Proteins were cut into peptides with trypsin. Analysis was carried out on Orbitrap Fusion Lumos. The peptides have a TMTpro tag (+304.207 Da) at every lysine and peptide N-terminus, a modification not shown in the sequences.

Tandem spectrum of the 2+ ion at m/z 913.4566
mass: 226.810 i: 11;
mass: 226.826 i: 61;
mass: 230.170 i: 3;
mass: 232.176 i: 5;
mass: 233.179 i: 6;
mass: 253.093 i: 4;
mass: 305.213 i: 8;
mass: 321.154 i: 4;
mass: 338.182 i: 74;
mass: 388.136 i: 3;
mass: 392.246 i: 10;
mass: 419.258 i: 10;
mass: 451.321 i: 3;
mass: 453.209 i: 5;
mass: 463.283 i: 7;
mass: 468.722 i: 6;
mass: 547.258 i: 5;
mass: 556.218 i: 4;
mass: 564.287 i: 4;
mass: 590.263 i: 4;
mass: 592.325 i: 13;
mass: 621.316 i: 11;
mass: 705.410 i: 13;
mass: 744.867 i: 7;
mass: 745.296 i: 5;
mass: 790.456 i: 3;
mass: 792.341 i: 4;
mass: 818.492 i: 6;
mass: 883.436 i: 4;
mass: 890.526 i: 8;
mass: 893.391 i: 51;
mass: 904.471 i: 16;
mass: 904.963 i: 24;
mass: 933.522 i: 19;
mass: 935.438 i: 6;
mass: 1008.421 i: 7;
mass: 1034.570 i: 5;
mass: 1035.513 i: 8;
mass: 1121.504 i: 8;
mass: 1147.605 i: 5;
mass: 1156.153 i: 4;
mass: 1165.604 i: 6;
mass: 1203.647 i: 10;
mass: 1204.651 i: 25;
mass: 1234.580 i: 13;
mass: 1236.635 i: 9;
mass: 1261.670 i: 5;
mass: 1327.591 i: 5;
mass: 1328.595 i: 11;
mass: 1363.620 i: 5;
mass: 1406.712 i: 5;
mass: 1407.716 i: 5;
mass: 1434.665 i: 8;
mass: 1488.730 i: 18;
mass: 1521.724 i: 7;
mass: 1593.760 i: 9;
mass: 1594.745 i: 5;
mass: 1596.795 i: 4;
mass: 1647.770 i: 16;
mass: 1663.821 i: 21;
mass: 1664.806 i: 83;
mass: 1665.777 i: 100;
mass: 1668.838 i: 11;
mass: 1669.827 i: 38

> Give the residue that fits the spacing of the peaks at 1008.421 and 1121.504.
The observed gap, 113.083, agrees with the residue mass of leucine or isoleucine (L/I), 113.084.

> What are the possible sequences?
{"SAELLDTMAHDYR": "secure"}

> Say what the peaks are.
338.182 (y2) | 893.391 (y7) | 933.522 (b6) | 1488.730 (b11) | 592.325 (b3) | 1234.580 (y10) | 705.410 (b4) | 392.246 (b1) | 1236.635 (b9) | 1121.504 (y9) | 1434.665 (y12) | 305.213 (tag ion) | 463.283 (b2) | 744.867 (b11++) | 1008.421 (y8) | 818.492 (b5) | 1165.604 (b8) | 1363.620 (y11) | 1147.605 (b8-H2O) | 453.209 (y3) | 1034.570 (b7) | 590.263 (y4) | 792.341 (y6) | 321.154 (y2-NH3)
Probably mixed in: NSDGQEVLLNQFR/2 at m/z 912.48, with 564.287 (y4) | 621.316 (b3) | 790.456 (y6) | 935.438 (b6) | 1203.647 (y10)